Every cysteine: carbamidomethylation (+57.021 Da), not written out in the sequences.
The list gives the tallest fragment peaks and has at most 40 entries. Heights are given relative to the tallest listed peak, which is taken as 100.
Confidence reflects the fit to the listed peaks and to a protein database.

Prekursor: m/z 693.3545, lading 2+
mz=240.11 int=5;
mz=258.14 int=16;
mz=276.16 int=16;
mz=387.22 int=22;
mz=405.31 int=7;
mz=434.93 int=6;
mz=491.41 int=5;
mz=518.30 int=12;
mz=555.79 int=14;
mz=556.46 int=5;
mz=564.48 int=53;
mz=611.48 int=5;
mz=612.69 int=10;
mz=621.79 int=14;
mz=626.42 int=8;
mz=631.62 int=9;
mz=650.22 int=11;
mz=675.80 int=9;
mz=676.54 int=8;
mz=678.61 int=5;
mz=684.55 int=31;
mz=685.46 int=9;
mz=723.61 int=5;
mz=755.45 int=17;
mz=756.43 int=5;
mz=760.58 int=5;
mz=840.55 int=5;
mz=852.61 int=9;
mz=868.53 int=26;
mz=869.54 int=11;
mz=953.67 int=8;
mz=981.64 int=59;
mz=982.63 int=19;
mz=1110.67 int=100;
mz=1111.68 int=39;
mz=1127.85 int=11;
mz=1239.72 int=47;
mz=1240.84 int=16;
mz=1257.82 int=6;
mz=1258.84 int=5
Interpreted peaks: y2 at 276.16, y3 at 405.31, y4 at 518.30, y5 at 631.62, y6 at 760.58, y9 at 1127.85, y9(2+) at 564.48, y10(2+) at 621.79, y11(2+) at 650.22, b6 at 626.42, b7 at 755.45, b8 at 868.53, b8(2+) at 434.93, b9 at 981.64, b9(2+) at 491.41, b10 at 1110.67, b11 at 1239.72, y3-H2O at 387.22, a8 at 840.55, a9 at 953.67, precursor-H2O(2+) at 684.55, b7+i at 756.43, b8+i at 869.54, b9+i at 982.63, b10+i at 1111.68, b11+i at 1240.84
Best hit: SGNPNRELLEEK 0.99
PTMs: none
Elemental formula: C57H96N18O22
Calculated mass: 1384.6947 Da
Precursor error: -0.2 ppm
Matched intensity: 84%
Bonds covered: 9 of 11
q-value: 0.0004
Source protein: cysteine-S-conjugate beta-lyase (NWMN_0350, A0A0H3K6W7)
Residues: 48-59
Neutral mass: 1384.694 Da

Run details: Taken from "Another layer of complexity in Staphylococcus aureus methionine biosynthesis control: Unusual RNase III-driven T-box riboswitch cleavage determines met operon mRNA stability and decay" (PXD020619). Taxon: Staphylococcus aureus subsp. aureus str. Newman. Conditions of this sample: strain: Newman; material: cells; medium: chemically defined medium without methionine; treatment: methionine addition after methionine deprivation; dose: 10 mM methionine. Protease for the digest: trypsin. MS2 resolution: low (0.5 m/z tolerance).